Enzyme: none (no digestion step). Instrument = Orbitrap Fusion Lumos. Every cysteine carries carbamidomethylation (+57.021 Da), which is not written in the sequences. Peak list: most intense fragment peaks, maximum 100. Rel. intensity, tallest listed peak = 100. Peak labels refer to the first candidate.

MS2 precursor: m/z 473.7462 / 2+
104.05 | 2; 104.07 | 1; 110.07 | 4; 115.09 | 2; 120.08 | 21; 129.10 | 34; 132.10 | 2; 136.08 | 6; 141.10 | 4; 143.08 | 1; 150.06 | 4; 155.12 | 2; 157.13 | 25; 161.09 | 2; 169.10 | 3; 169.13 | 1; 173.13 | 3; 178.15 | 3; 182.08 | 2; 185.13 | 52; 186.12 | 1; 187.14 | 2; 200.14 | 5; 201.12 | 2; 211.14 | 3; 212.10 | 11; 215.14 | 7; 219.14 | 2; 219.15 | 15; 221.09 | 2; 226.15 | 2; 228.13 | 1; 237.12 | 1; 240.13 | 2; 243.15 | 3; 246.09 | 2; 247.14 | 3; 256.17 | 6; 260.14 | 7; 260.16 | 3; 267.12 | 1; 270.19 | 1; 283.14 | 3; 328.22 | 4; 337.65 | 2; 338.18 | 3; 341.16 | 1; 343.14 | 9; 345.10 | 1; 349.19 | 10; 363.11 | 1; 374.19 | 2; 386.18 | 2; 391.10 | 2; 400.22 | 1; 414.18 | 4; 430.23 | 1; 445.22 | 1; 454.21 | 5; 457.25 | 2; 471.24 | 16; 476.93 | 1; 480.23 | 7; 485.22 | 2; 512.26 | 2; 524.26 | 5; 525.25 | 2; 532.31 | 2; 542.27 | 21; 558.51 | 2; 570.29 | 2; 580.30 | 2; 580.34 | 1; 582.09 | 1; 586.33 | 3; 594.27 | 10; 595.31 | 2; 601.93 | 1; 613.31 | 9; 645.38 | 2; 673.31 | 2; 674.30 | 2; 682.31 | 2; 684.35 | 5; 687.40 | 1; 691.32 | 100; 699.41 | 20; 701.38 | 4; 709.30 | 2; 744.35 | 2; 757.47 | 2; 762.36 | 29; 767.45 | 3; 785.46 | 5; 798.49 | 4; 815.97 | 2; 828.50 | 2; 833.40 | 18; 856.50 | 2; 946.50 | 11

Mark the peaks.
150.06: y1
221.09: y2
349.19: y3
480.23: y4
594.27: y5
691.32: y6
762.36: y7
833.40: y8
185.13: b2
256.17: b3
674.30: y6-NH3
337.65: y6-NH3^2
580.30: b6-H2O
157.13: a2
115.09: int(AA-CO)
141.10: int(AP-CO)
143.08: int(AA)
169.10: int(AP)
200.14: int(KA)
212.10: int(PN)
240.13: int(AAP)
246.09: int(NM)
260.14: int(MK)
283.14: int(APN)
343.14: int(PNM)
374.19: int(NMK)
414.18: int(APNM)
445.22: int(NMKA)
471.24: int(PNMK)
542.27: int(PNMKA)
104.05: immonium M

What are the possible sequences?
IAAPNMKAM
Probability correct: 0.99
Close rivals: none

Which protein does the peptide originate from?
Structural maintenance of chromosomes protein 1A (SMC1A, Q14683, Homo sapiens), residues 1020 to 1028.